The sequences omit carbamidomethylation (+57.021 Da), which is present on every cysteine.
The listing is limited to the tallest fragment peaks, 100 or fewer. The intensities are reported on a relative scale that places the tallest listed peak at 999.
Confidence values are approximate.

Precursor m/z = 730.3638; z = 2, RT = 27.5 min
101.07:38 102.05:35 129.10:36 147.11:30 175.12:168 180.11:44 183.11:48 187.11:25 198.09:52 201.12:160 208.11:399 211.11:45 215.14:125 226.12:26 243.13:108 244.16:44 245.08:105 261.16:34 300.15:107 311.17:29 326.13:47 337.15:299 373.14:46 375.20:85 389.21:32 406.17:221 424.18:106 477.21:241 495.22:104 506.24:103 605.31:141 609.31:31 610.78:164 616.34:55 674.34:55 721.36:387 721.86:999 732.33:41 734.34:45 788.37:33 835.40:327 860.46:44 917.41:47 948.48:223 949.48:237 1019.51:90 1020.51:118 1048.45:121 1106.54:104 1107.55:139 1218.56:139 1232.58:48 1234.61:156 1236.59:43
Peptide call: QPQSAITEVAMER, 99%
Elemental formula: C60H102N18O22S
Theoretical neutral mass: 1458.7137 Da
Precursor error: -0.4 ppm
Bond coverage: 9 of 12
Protein match: RRM domain-containing protein (NEZAVI_LOCUS9636, A0A9P0HDL2)
Annotation:
175.12 y1+
506.24 y4+
605.31 y5+
734.34 y6+
835.40 y7+
948.48 y8+
1019.51 y9+
1106.54 y10+
1234.61 y11+
226.12 b2+
208.11 b2-H2O+
337.15 b3-NH3+
424.18 b4-NH3+
495.22 b5-NH3+
101.07 a1+
721.36 p-H2O++
721.86 p-NH3++
215.14 int. IT
300.15 int. EVA
102.05 imm(E)
949.48 y8+ iso1
1107.55 y10+ iso1

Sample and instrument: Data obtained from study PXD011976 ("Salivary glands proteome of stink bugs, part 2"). The sample material stems from Nezara viridula. Sample details: material: salivary glands; sex and stage: mature female; extract: soluble protein extract, trypsin digest. The peptides result from digestion with trypsin. Data were collected on Q Exactive Plus.